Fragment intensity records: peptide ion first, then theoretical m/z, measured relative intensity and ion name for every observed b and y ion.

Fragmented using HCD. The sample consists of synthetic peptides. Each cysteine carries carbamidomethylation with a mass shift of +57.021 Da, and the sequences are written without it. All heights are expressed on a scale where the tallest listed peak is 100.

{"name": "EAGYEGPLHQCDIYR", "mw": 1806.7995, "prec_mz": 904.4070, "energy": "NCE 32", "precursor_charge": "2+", "ms2": [[175.119, 45, "y1"], [201.087, 5, "b2"], [258.108, 33, "b3"], [338.182, 16, "y2"], [421.172, 4, "b4"], [451.266, 65, "y3"], [496.224, 53, "y7^2"], [566.293, 12, "y4"], [601.293, 39, "y9^2"], [629.803, 77, "y10^2"], [694.325, 26, "y11^2"], [726.324, 46, "y5"], [775.856, 20, "y12^2"], [804.367, 43, "y13^2"], [839.886, 22, "y14^2"], [854.383, 95, "y6"], [954.432, 26, "b9"], [991.441, 89, "y7"], [1104.526, 25, "y8"], [1201.578, 56, "y9"], [1258.600, 100, "y10"], [1357.548, 5, "b12"], [1387.642, 37, "y11"]]}

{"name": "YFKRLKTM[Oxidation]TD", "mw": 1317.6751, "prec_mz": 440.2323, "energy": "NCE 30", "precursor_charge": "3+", "ms2": [[134.045, 58, "y1"], [235.092, 34, "y2"], [298.171, 8, "b4^2"], [311.139, 13, "b2"], [418.761, 7, "b6^2"], [469.285, 10, "b7^2"], [504.779, 59, "y8^2"], [542.802, 17, "b8^2"], [578.313, 100, "y9^2"], [593.326, 12, "b9^2"], [595.335, 4, "b4"], [836.514, 7, "b6"]]}

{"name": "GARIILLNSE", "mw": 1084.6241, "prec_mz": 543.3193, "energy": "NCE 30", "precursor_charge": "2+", "ms2": [[129.066, 2, "b2"], [148.060, 27, "y1"], [235.092, 79, "y2"], [285.167, 7, "b3"], [312.713, 8, "b6^2"], [349.135, 20, "y3"], [369.255, 4, "b7^2"], [398.251, 6, "b4"], [426.277, 5, "b8^2"], [462.219, 4, "y4"], [469.793, 11, "b9^2"], [511.335, 43, "b5"], [575.304, 4, "y5"], [624.419, 91, "b6"], [737.503, 100, "b7"], [851.546, 81, "b8"], [938.578, 13, "b9"]]}

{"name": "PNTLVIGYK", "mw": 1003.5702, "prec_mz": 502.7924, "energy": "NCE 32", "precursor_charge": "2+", "ms2": [[147.113, 43, "y1"], [212.103, 66, "b2"], [310.176, 14, "y2"], [313.151, 31, "b3"], [367.198, 66, "y3"], [397.245, 2, "y7^2"], [426.235, 14, "b4"], [480.282, 62, "y4"], [525.303, 10, "b5"], [579.350, 52, "y5"], [638.387, 2, "b6"], [692.434, 35, "y6"], [695.409, 2, "b7"], [793.482, 86, "y7"], [907.525, 100, "y8"]]}

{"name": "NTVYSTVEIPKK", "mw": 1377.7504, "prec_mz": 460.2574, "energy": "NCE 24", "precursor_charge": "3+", "ms2": [[147.113, 13, "y1"], [186.634, 2, "y3^2"], [216.098, 30, "b2"], [243.176, 4, "y4^2"], [275.208, 3, "y2"], [307.697, 4, "y5^2"], [315.166, 10, "b3"], [357.231, 9, "y6^2"], [372.261, 61, "y3"], [407.755, 8, "y7^2"], [451.271, 36, "y8^2"], [478.230, 3, "b4"], [485.345, 23, "y4"], [532.803, 100, "y9^2"], [582.337, 56, "y10^2"], [614.387, 63, "y5"], [616.830, 2, "b11^2"], [632.861, 9, "y11^2"], [666.309, 1, "b6"], [713.456, 21, "y6"], [814.503, 20, "y7"], [901.535, 37, "y8"], [1064.599, 8, "y9"]]}

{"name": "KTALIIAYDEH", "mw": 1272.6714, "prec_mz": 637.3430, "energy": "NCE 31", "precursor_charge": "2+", "ms2": [[156.077, 100, "y1"], [230.150, 18, "b2"], [285.119, 41, "y2"], [301.187, 9, "b3"], [400.146, 33, "y3"], [414.271, 26, "b4"], [527.355, 40, "b5"], [563.210, 38, "y4"], [634.247, 72, "y5"], [640.439, 21, "b6"], [711.476, 14, "b7"], [747.331, 86, "y6"], [860.415, 48, "y7"], [874.540, 6, "b8"], [973.499, 23, "y8"], [989.567, 17, "b9"], [1044.536, 39, "y9"], [1118.609, 15, "b10"], [1145.584, 33, "y10"]]}

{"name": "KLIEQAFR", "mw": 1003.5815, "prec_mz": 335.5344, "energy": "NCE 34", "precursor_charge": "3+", "ms2": [[161.597, 1, "y2^2"], [175.119, 100, "y1"], [242.186, 21, "b2"], [322.187, 95, "y2"], [355.270, 37, "b3"], [393.224, 71, "y3"], [484.313, 10, "b4"], [521.283, 9, "y4"], [612.372, 2, "b5"]]}

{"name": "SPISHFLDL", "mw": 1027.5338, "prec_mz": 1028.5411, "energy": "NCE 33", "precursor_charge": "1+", "ms2": [[185.092, 13, "b2"], [247.129, 6, "y2"], [298.176, 21, "b3"], [385.208, 20, "b4"], [522.267, 63, "b5"], [644.340, 36, "y5"], [669.336, 100, "b6"], [731.372, 30, "y6"], [782.420, 40, "b7"], [897.446, 43, "b8"], [941.509, 6, "y8"]]}

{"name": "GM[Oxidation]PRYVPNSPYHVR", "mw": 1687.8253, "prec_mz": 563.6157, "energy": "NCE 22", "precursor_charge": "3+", "ms2": [[175.119, 5, "y1"], [205.064, 9, "b2"], [206.127, 2, "y3^2"], [274.187, 4, "y2"], [311.144, 2, "b5^2"], [336.185, 46, "y5^2"], [360.679, 13, "b6^2"], [379.701, 19, "y6^2"], [409.205, 14, "b7^2"], [411.246, 6, "y3"], [466.226, 15, "b8^2"], [485.249, 49, "y8^2"], [509.742, 31, "b9^2"], [558.269, 100, "b10^2"], [574.310, 10, "y4"], [621.281, 3, "b5"], [639.800, 1, "b11^2"], [671.362, 56, "y5"], [708.330, 5, "b12^2"], [720.350, 45, "b6"], [742.891, 39, "y12^2"], [757.864, 4, "b13^2"], [758.394, 19, "y6"], [872.437, 8, "y7"], [931.445, 11, "b8"], [969.490, 11, "y8"], [1018.477, 14, "b9"]]}

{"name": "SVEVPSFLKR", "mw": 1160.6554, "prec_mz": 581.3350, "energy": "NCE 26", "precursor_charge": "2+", "ms2": [[175.119, 3, "y1"], [187.108, 23, "b2"], [316.150, 50, "b3"], [374.229, 13, "y6^2"], [415.219, 13, "b4"], [423.763, 9, "y7^2"], [488.285, 15, "y8^2"], [537.819, 2, "y9^2"], [650.398, 3, "y5"], [747.451, 100, "y6"], [846.520, 12, "y7"], [975.562, 23, "y8"]]}

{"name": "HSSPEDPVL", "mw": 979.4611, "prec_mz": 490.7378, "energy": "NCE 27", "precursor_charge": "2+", "ms2": [[132.102, 17, "y1"], [225.098, 5, "b2"], [231.170, 4, "y2"], [312.130, 3, "b3"], [327.130, 14, "b6^2"], [328.223, 7, "y3"], [375.656, 41, "b7^2"], [538.226, 11, "b5"], [653.253, 100, "b6"], [750.305, 13, "b7"], [849.374, 21, "b8"]]}

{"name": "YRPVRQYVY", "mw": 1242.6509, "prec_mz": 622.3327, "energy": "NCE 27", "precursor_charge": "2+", "ms2": [[182.081, 11, "y1"], [281.150, 5, "y2"], [320.172, 36, "b2"], [336.701, 6, "b5^2"], [400.730, 6, "b6^2"], [462.751, 4, "y7^2"], [482.262, 10, "b7^2"], [516.293, 2, "b4"], [531.796, 27, "b8^2"], [540.801, 81, "y8^2"], [672.394, 5, "b5"], [728.373, 2, "y5"], [827.441, 1, "y6"], [924.494, 100, "y7"]]}

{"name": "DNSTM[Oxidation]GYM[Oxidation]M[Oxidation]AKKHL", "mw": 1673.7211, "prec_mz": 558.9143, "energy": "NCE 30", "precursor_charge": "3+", "ms2": [[230.077, 95, "b2"], [269.161, 47, "y2"], [317.109, 11, "b3"], [445.733, 13, "y7^2"], [527.265, 11, "y8^2"], [555.775, 100, "y9^2"], [629.293, 91, "y10^2"], [679.817, 59, "y11^2"], [723.333, 92, "y12^2"]]}